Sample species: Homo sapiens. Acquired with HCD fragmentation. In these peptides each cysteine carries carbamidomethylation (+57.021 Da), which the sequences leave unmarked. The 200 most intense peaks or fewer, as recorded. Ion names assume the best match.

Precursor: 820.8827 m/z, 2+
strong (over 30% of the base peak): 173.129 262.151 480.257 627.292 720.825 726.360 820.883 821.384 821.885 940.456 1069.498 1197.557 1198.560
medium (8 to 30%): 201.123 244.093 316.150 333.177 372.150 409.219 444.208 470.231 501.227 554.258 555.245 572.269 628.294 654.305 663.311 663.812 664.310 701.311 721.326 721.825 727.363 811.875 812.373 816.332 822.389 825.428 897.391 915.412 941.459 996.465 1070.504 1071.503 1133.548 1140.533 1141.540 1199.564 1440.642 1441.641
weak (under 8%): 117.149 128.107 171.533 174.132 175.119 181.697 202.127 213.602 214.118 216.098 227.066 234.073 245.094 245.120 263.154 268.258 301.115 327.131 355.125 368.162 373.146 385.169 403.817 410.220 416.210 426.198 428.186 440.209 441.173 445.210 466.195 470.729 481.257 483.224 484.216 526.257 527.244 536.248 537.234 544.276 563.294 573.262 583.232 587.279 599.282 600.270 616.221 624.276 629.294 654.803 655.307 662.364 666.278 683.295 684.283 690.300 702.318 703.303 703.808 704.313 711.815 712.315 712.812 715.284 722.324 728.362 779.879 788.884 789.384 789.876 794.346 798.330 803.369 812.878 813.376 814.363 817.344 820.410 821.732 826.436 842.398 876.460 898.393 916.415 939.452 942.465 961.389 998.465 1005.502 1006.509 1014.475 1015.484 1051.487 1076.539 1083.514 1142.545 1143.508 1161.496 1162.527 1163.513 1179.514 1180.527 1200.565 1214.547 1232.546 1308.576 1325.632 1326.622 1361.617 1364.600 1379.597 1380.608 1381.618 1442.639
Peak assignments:
820.883	precursor++
1197.557	y11
1069.498	y9
726.360	y6
627.292	y5
940.456	y8
821.384	precursor++ isotope
720.825	y13++
821.885	precursor++ 2nd isotope
262.151	y2
1198.560	y11 isotope
173.129	a2
480.257	y4
663.311	y12++
1070.504	y9 isotope
1140.533	y10
201.123	b2
721.326	y13++ isotope
444.208	b4
941.459	y8 isotope
409.219	y3
811.875	precursor-H2O++
825.428	y7
727.363	y6 isotope
316.150	b3
1440.642	y13
244.093	int DQ
812.373	precursor-H2O++ isotope
1199.564	y11 2nd isotope
663.812	y12++ isotope
554.258	b6-H2O
628.294	y5 isotope
721.825	y13++ 2nd isotope
915.412	b9
1441.641	y13 isotope
897.391	b9-H2O
1071.503	y9 2nd isotope
822.389	precursor++ 3rd isotope
572.269	b6
701.311	b7
501.227	b5
1141.540	y10 isotope
816.332	b8
664.310	y12++ 2nd isotope
996.465	b10-H2O
555.245	b6-NH3
654.305	y12-H2O++
372.150	int DQGA
712.315	y13-NH3++
483.224	b5-H2O
175.119	y1
788.884	precursor-CH4SO++
301.115	int DQG
683.295	b7-H2O
942.465	y8 2nd isotope
481.257	y4 isotope
728.362	y6 2nd isotope
789.384	precursor-CH4SO++ isotope
1014.475	b10
798.330	b8-H2O
826.436	y7 isotope
812.878	precursor-H2O++ 2nd isotope
1142.545	y10 2nd isotope
1232.546	b12
655.307	y12-H2O++ 2nd isotope
1442.639	y13 2nd isotope
563.294	y5-CH4SO
1005.502	y9-CH4SO
916.415	b9 isotope
410.220	y3 isotope
445.210	b4 isotope
662.364	y6-CH4SO
654.803	y12-H2O++ isotope
712.812	y13-NH3++ isotope
898.393	b9-H2O isotope
876.460	y8-CH4SO
544.276	a6
263.154	y2 isotope
1015.484	b10 isotope
711.815	y13-H2O++
1051.487	y9-H2O
426.198	b4-H2O
702.318	b7 isotope
599.282	y11++
629.294	y5 2nd isotope
1143.508	b11-H2O
684.283	b7-NH3
1076.539	y10-CH4SO
1006.509	y9-CH4SO isotope
202.127	b2 isotope
813.376	precursor-H2O++ 3rd isotope
1200.565	y11 3rd isotope
722.324	y13++ 3rd isotope
245.094	int DQ isotope
216.098	int DQ-CO
174.132	a2 isotope
First choice: SIDQGAEDVVM[Oxidation]AFSR (confidence 99%)
Calculated monoisotopic mass: 1639.7512 Da; Cleavages seen: 13 of 14; Protein: Beta-catenin-interacting protein 1 (CTNNBIP1, Q9NSA3); Protein's organism: Homo sapiens; Observed mass: 1639.751 Da; Residues the ladder does not order: S1-I2